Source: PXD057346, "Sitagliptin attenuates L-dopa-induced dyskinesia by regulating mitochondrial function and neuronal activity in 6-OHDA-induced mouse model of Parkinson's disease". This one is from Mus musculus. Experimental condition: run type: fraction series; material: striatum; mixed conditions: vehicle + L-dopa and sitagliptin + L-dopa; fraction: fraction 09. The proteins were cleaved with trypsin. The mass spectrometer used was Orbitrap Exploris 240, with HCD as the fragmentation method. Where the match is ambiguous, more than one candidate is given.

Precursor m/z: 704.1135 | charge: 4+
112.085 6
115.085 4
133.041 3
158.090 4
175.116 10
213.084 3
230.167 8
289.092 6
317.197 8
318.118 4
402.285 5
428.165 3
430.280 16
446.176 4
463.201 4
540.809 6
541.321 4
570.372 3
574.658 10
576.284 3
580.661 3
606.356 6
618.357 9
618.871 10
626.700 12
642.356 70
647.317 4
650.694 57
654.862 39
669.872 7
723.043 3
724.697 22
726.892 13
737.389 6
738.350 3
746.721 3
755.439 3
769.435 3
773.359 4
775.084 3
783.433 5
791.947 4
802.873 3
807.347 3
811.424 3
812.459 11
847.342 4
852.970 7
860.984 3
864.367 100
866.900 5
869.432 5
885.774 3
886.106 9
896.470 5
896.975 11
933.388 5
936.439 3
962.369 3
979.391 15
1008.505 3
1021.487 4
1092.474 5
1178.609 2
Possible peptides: {"(tmt)-SLPDLGLRQENIRIN(deam)GC(cam)AIQC(cam)R": "very high"}
Modifications: a TMT 6/10/11-plex tag on the N-terminus, deamidation on N15, carbamidomethylation on C17 and carbamidomethylation on C21; Formula: C114[13C]4H202N37[15N]O37S2; Calculated monoisotopic mass: 2812.4639 Da; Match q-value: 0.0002; Stretches of unproven order: P3-D4, L7-R8, Q20-C21
Marked peaks:
864.367 → y7
642.356 → b4
650.694 → b15 3+
724.697 → y18 3+
430.280 → b2
979.391 → y8
726.892 → b11 2+
812.459 → b6
175.116 → y1
574.658 → b13 3+
230.167 → tag ion
317.197 → b1
852.970 → b13-NH3 2+
669.872 → b10 2+
289.092 → QC(cam) internal
112.085 → imm(R-NH3)
866.900 → y14 2+
1092.474 → y9
402.285 → a2
783.433 → b12 2+
463.201 → y3
647.317 → y5
1021.487 → y17-NH3 2+
446.176 → y3-NH3
318.118 → y2-NH3
847.342 → y7-NH3
541.321 → b8 2+
158.090 → y1-NH3
576.284 → y4
746.721 → b18 3+
213.084 → PD internal
936.439 → y15-NH3 2+
755.439 → b5
802.873 → y13 2+
723.043 → b17 3+
738.350 → y12 2+
133.041 → imm(C(cam))
962.369 → y8-NH3
807.347 → y6